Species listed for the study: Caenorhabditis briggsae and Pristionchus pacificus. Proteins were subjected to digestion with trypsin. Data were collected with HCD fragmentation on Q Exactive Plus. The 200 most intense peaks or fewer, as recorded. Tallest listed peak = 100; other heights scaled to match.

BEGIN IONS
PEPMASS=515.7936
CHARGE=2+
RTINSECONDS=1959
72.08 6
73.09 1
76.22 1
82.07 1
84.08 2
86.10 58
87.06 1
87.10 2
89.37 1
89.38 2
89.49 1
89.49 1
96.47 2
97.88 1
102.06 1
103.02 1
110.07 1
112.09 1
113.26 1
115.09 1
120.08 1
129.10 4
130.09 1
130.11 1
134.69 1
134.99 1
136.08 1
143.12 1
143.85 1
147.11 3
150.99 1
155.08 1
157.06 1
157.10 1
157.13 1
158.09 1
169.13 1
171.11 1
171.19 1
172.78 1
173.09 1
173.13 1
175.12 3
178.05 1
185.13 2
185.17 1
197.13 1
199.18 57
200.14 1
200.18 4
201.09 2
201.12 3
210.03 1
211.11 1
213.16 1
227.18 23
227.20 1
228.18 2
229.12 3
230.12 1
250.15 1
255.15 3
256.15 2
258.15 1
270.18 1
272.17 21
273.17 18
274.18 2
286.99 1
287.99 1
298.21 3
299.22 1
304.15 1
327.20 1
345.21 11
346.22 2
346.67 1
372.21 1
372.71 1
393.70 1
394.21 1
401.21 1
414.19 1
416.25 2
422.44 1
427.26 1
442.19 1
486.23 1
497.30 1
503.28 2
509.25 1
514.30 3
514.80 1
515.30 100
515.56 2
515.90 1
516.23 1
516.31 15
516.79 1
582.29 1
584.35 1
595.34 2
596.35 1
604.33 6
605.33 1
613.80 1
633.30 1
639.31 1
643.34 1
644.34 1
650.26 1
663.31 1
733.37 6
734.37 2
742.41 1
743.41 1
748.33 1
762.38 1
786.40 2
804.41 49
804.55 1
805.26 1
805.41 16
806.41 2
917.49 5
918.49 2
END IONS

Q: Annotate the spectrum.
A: 84.08 (imm. K-NH3) | 86.10 (imm. L/I) | 87.10 (imm. L/I M+1) | 102.06 (imm. E) | 129.10 (y1-H2O) | 130.09 (y1-NH3) | 130.11 (y1-H2O M+1) | 147.11 (y1) | 157.13 (int IA-CO) | 173.09 (int AE-CO) | 185.13 (int IA) | 199.18 (a2) | 200.18 (a2 M+1) | 201.09 (int AE) | 227.18 (b2) | 228.18 (b2 M+1) | 298.21 (b3) | 299.22 (b3 M+1) | 327.20 (y3-H2O) | 345.21 (y3) | 346.22 (y3 M+1) | 393.70 (y8-H2O++) | 394.21 (y8-H2O++ M+1) | 416.25 (y4) | 427.26 (b4) | 503.28 (y5) | 604.33 (y6) | 605.33 (y6 M+1) | 733.37 (y7) | 734.37 (y7 M+1) | 786.40 (y8-H2O) | 804.41 (y8) | 805.41 (y8 M+1) | 806.41 (y8 M+2) | 917.49 (y9) | 918.49 (y9 M+1)

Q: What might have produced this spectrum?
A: {"IIAETSAPTK": 0.99}

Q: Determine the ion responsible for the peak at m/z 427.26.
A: m/z 427.26 is due to b4, that is, the first 4 residues (IIAE), charge 1+.

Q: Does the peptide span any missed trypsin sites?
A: It has none.

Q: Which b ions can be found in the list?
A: b2, b3 and b4.

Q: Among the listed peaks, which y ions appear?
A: y1, y3, y4, y5, y6, y7, y8 and y9.